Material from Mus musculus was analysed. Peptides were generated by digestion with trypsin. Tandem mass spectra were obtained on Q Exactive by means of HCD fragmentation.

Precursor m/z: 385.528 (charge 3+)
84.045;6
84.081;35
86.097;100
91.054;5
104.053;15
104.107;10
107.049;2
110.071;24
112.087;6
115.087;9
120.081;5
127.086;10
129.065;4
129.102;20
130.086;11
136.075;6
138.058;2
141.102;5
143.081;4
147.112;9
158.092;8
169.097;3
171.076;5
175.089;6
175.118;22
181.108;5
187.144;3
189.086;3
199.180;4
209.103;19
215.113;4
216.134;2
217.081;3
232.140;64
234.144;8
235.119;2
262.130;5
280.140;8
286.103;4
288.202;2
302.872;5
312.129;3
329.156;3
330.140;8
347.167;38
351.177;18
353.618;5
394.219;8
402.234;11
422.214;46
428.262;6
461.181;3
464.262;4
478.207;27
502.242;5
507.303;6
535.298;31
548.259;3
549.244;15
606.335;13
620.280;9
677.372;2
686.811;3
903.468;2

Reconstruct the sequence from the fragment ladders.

The precursor ion (m/z 385.528, charge 3+) has a neutral mass of 1153.562 Da.

y ladder from the C-terminus, baseline water + proton = 19.018:
y1 175.118: +156.100 = R
y2 232.140: +57.022 = G
y3 347.167: +115.027 = a gap consistent with D
y4 478.207: +131.040 = M
y5 549.244: +71.037 = A
y6 620.280: +71.036 = A
From the last y ion up to MH+: 534.29 = unidentified residues

b series, read from the N-terminus, starting from a proton (1.007):
b2 209.103: +208.096 = perhaps A + H (order unknown)
b3 280.140: +71.037 = A
b4 351.177: +71.037 = A
b5 422.214: +71.037 = A
b6 535.298: +113.084 = L/I
b7 606.335: +71.037 = A
b8 677.372: +71.037 = A

Combined: [gap 208.096]AAALAAM[gap 115.027]GR. These steps give only the mass of each gap. L stands for leucine or isoleucine, which have the same mass.

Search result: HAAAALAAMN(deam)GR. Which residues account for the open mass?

HA weighs 208.096, for the gap of 208.096.
N(deam) weighs 115.027, for the gap of 115.027.
Whole peptide: calculated 1153.566 Da, measured 1153.562.

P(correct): 99%
Matched peaks: 175.118 is y1, 232.140 is y2, 347.167 is y3, 478.207 is y4, 549.244 is y5, 620.280 is y6, 209.103 is b2, 280.140 is b3, 351.177 is b4, 422.214 is b5, 535.298 is b6, 606.335 is b7, 677.372 is b8, 158.092 is y1-17, 215.113 is y2-17, 329.156 is y3-18, 330.140 is y3-17, 461.181 is y4-17, 262.130 is b3-18, 181.108 is a2, 394.219 is a5, 507.303 is a6, 115.087 is internal AA-28, 143.081 is internal AA, 86.097 is L/I immonium, 104.053 is M immonium, 110.071 is H immonium, 112.087 is R-17 immonium